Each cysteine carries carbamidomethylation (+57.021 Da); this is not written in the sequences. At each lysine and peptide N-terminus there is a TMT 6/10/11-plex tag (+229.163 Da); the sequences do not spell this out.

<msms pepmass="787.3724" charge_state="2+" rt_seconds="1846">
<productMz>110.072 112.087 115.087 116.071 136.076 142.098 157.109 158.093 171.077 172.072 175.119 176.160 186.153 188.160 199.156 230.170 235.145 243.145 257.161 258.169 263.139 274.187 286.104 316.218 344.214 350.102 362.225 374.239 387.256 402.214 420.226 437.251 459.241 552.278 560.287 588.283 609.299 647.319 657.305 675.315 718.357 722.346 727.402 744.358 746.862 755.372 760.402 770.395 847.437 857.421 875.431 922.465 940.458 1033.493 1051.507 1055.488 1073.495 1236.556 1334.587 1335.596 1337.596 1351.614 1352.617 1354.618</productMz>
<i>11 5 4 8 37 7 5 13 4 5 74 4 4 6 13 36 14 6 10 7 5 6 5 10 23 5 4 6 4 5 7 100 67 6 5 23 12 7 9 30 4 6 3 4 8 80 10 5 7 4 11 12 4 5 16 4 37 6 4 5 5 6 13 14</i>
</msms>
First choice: NDESLSM(+15.99)DYVR (confidence 0.99)
Modified residues: oxidation on M7 | Molecular formula: C62[13C]4H105N16[15N]O25S | Error: +0.6 ppm | Explained intensity: 77% | Backbone bonds with an ion: 9 of 10 | Observed mass: 1572.730 Da
Ion assignments: 112.087 = immonium R-NH3; 136.076 = immonium Y; 157.109 = y1-H2O; 158.093 = y1-NH3; 175.119 = y1; 230.170 = cleaved tag; 235.145 = int YV-CO; 257.161 = y2-NH3; 263.139 = int YV; 274.187 = y2; 316.218 = a1; 344.214 = b1; 350.102 = int SM(+15.99)D; 420.226 = y3-NH3; 437.251 = y3; 459.241 = b2; 552.278 = y4; 560.287 = a3; 588.283 = b3; 647.319 = a4; 657.305 = b4-H2O; 675.315 = b4; 722.346 = y6-CH4SO; 755.372 = p-CH4SO²⁺; 770.395 = b5-H2O; 847.437 = a6; 857.421 = b6-H2O; 875.431 = b6; 922.465 = y8-CH4SO; 1051.507 = y9-CH4SO; 1073.495 = b8-CH4SO; 1236.556 = b9-CH4SO

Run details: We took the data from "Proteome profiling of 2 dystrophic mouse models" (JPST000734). The sample derives from Mus musculus. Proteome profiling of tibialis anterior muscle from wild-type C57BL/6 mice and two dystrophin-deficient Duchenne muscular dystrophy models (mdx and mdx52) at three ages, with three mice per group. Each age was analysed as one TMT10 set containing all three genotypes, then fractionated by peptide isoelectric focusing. Recorded for this sample: strain: C57BL/6 background; material: tibialis anterior muscle; health: mixed: healthy and Duchenne muscular dystrophy models; time: 80 weeks of age; multiplexed genotypes: wild type, mdx, mdx52 (3 mice each); fraction: IEF fraction 12. Digestion enzyme: trypsin. Fragmentation was carried out by HCD, with Q Exactive as the instrument.